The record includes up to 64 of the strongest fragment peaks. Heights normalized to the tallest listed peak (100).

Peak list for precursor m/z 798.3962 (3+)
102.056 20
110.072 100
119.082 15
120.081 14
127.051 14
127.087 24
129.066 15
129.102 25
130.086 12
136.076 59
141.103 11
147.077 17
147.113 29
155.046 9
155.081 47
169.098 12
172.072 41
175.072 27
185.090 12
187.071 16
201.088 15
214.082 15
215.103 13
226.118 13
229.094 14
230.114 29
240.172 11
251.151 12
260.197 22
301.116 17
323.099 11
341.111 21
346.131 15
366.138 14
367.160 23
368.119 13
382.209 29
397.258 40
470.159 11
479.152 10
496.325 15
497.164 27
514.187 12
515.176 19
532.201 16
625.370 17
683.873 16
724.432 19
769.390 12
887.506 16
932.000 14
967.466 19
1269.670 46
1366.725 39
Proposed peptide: SSGNGEPGINGGPPGDLYVEVHIK
Estimated confidence: 99%
PTMs: none | Molecular formula: C104H161N29O36 | Monoisotopic mass: 2392.1659 Da | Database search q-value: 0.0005 | Protein match: Chaperone protein DnaJ (dnaJ, Q0K758) | Protein's organism: Cupriavidus necator | Precursor neutral mass: 2392.167 Da | Residues whose order the peaks leave open: G3-N4, G5-E6, P7-G12, P14-L17
Marked peaks: [(102.056, "E immonium"), (110.072, "H immonium"), (127.087, "PG-CO internal"), (129.102, "y1-H2O"), (130.086, "y1-NH3"), (136.076, "Y immonium"), (147.077, "a2"), (147.113, "y1"), (155.081, "PG internal"), (172.072, "GN internal"), (175.072, "b2"), (187.071, "GE internal"), (214.082, "b3-H2O"), (229.094, "GNG internal"), (251.151, "HI internal"), (260.197, "y2"), (301.116, "NGE internal"), (346.131, "b4"), (367.160, "PPGD internal"), (382.209, "PGIN internal"), (397.258, "y3"), (496.325, "y4"), (514.187, "b6-H2O"), (515.176, "b6-NH3"), (532.201, "b6"), (625.370, "y5"), (683.873, "y12++"), (724.432, "y6"), (769.390, "y23+++"), (887.506, "y7"), (1269.670, "y11"), (1366.725, "y12")]

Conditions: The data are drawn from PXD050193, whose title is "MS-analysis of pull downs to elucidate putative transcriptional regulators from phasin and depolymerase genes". Organism(s): Cupriavidus necator H16. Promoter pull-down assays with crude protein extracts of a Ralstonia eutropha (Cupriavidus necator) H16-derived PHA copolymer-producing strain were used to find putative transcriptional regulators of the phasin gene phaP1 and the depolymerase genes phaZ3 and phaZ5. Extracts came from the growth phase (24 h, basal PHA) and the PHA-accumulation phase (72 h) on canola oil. Sample details: strain: Re2058/pCB113 (derived from H16); material: promoter pull-down eluate from crude protein extract; medium: mineral salts medium with canola oil and urea; treatment: promoter DNA pull-down. The peptides result from digestion with trypsin. Recorded on Q Exactive HF. Processing: isotope clusters collapsed and converted to charge 1; other peaks left as measured.